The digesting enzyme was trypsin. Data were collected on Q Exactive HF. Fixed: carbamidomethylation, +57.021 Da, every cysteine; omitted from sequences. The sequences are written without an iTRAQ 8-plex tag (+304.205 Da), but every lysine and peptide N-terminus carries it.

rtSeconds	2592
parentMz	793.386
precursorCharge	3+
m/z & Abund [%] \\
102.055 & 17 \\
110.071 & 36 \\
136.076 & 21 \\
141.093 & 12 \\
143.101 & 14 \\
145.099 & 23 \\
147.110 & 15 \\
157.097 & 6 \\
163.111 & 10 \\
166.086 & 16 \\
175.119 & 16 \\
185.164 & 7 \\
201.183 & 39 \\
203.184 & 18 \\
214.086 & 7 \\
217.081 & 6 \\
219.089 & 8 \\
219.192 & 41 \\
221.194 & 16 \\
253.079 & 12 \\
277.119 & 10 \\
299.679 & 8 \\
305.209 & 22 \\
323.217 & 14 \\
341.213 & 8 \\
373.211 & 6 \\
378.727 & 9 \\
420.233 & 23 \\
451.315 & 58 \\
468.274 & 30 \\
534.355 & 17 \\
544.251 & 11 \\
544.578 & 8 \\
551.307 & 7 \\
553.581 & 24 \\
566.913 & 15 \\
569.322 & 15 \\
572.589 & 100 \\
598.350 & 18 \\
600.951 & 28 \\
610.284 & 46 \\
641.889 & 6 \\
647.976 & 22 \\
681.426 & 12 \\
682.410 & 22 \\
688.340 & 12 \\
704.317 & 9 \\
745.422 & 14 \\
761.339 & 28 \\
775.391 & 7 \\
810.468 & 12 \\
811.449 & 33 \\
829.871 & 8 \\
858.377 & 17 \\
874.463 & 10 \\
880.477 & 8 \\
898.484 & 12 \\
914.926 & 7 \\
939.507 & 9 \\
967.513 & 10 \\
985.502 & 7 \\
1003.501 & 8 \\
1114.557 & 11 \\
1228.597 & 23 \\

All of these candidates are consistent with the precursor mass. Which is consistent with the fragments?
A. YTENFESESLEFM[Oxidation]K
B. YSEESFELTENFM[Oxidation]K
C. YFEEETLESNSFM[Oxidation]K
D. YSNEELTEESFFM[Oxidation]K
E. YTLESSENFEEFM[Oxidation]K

Candidate E. b and y ions with a match: 8 for A, 6 for B, 6 for C, 6 for D and 15 for E.

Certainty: 0.90
Peak assignments: 451.315 = y1, 811.449 = b4, 468.274 = b1, 1228.597 = b8, 682.410 = b3, 136.076 = immonium Y, 598.350 = y2, 102.055 = immonium E, 534.355 = y2-CH4SO, 569.322 = b2, 745.422 = y3, 810.468 = y4-CH4SO, 681.426 = y3-CH4SO, 898.484 = b5, 1114.557 = b7, 967.513 = b6-H2O, 874.463 = y4, 939.507 = y5-CH4SO, 880.477 = b5-H2O, 341.213 = y3-CH4SO++, 1003.501 = y5, 299.679 = y2++, 551.307 = b2-H2O, 985.502 = b6, 373.211 = y3++